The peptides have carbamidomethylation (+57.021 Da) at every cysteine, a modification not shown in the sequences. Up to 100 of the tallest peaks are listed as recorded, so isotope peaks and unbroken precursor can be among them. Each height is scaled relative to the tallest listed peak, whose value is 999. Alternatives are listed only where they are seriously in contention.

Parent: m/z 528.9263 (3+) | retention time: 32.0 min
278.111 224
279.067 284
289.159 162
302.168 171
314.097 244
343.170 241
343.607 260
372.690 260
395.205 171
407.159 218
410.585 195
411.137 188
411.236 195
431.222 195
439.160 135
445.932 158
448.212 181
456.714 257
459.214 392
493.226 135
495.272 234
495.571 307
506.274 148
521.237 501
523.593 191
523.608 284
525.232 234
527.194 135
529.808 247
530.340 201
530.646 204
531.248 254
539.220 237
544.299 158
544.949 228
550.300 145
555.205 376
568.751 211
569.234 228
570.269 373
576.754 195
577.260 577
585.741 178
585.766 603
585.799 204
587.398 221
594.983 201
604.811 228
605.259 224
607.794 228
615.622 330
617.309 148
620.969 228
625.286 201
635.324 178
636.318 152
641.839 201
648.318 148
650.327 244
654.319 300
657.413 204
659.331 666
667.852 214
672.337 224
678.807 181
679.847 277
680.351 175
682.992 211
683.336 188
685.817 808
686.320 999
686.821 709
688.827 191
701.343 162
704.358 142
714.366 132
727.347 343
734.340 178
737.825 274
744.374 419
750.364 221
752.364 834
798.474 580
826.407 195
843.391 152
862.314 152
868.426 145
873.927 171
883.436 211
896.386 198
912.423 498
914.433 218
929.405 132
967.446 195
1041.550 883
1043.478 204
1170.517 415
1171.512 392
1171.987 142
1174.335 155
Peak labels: 302.168 = b3, 456.714 = y7++, 506.274 = y4, 521.237 = y8++, 544.299 = b5, 576.754 = y9-H2O++, 585.766 = y9++, 617.309 = y5-H2O, 635.324 = y5, 685.817 = y11++, 686.320 = y11++ isotope, 686.821 = y11++ 2nd isotope, 912.423 = y7, 1170.517 = y9, 1171.512 = y9 isotope
Leading candidate: TISIEEYNEACKK
How sure: confident
Chemical formula: C67H109N17O25S
Monoisotopic mass: 1583.7501 Da
Mass error: +4.4 ppm
Bonds covered: 7 of 12
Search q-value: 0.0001
Protein match: Isoleucine--tRNA ligase (ileS, A0A1M5S454)
Protein positions: 112-124
Protein's organism: Flavobacterium johnsoniae
Residues the ladder does not order: T1-I2, Y7-N8, A10-K13

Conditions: The analysed material came from Flavobacterium johnsoniae. Experimental condition: medium: CYE medium. The sample was digested using trypsin. Analysis was carried out on timsTOF Pro.